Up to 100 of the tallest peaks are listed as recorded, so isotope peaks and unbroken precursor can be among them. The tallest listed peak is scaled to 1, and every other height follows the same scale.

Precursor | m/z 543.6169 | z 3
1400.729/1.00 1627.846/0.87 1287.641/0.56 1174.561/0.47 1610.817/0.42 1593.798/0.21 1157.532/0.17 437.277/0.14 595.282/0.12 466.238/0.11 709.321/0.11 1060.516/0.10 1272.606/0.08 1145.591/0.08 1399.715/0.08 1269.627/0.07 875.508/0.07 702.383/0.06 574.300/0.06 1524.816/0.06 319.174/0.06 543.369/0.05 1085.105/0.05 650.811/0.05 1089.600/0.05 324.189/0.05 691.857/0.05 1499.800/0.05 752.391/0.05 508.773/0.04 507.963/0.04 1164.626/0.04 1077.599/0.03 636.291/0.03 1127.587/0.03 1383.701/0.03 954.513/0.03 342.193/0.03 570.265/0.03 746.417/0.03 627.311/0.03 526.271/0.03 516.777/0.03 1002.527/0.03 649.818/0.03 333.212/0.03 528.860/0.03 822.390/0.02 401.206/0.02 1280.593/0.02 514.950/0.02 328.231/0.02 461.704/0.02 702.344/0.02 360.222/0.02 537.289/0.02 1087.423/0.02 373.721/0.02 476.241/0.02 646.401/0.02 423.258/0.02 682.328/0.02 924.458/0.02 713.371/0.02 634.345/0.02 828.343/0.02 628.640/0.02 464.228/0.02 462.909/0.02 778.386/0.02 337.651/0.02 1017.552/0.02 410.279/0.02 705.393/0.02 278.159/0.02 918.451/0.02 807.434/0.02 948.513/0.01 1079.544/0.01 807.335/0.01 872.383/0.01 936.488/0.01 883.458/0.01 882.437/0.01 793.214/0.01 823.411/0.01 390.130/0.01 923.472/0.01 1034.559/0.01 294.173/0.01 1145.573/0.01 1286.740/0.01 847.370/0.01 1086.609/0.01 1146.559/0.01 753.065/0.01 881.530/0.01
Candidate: EVLLNHK[+86.0368]NEFSGR 90%
Modifications: hydroxyisobutyrylation on K7
Chemical formula: C71H113N21O23
Theoretical neutral mass: 1627.8318 Da
Explained intensity: 48%
Backbone bonds with an ion: 9 of 12
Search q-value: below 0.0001
Source protein: Cytochrome P450 2E1 (Cyp2e1, Q05421)
Precursor neutral mass: 1627.829 Da
Stretches of unproven order: H6-K7, S11-R13
Explained peaks: 319.174 y3 | 324.189 b3-H2O | 437.277 b4-H2O | 466.238 y4 | 508.773 b8-H2O^2 | 595.282 y5 | 691.857 y11-H2O^2 | 709.321 y6 | 1034.559 b8 | 1060.516 y8 | 1145.591 b9-H2O | 1157.532 y9-NH3 | 1174.561 y9 | 1269.627 y10-H2O | 1287.641 y10 | 1383.701 y11-NH3 | 1400.729 y11 | 1499.800 y12

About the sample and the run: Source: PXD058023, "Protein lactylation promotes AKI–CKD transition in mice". Species sampled: Mus musculus. Sample details: material: kidney. Digestion was done with trypsin. Which instrument? timsTOF Pro. These are deconvoluted peaks, so an ion of higher charge, the precursor included, can appear at its 1+ m/z.